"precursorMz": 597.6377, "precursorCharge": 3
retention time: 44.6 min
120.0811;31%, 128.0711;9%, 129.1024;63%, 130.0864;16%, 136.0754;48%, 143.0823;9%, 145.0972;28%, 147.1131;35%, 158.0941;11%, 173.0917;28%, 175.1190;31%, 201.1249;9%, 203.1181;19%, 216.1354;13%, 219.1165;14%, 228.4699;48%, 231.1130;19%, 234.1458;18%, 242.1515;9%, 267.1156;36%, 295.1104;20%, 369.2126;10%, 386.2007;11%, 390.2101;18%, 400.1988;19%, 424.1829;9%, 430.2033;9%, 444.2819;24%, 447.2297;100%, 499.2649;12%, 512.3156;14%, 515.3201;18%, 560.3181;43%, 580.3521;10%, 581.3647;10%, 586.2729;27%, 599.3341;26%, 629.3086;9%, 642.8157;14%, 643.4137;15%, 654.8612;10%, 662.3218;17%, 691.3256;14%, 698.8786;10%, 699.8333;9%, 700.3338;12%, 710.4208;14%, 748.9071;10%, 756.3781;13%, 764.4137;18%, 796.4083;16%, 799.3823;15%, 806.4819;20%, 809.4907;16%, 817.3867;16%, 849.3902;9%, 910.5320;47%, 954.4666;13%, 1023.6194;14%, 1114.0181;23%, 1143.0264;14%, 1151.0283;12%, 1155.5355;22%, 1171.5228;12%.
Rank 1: M(ox)FTSTGSSGLYKAPLSK
Certainty: confident, 99%
Mods: oxidation on M1 | Formula: C79H127N19O26S | Calculated monoisotopic mass: 1789.8920 Da | From protein: Ubiquitin-associated domain-containing protein 2 (UBAC2, Q8NBM4) | Protein's organism: Homo sapiens | Order not shown by the fragments: M1-F2, T3-S4, T5-L10, P14-L15
Matched peaks: imm. F 120.08 | y1-H2O 129.10 | y1-NH3 130.09 | imm. Y 136.08 | y1 147.11 | y2-H2O 216.14 | b2-CH4SO 231.11 | y2 234.15 | a2 267.12 | b2 295.11 | internal APLS 369.21 | y4 444.28 | y5 515.32 | y6 643.41 | y13 2+ 654.86 | y15 2+ 748.91 | y7 806.48

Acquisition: Sampled organism(s): Homo sapiens. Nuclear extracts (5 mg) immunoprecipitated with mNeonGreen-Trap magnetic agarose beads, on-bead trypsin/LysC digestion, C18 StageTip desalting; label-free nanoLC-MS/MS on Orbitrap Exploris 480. Experimental condition: strain: HEK-293T; material: nuclear extract; extract: mNeonGreen-Trap immunoprecipitation. enzyme=trypsin. These are HCD spectra acquired on Orbitrap Exploris 480.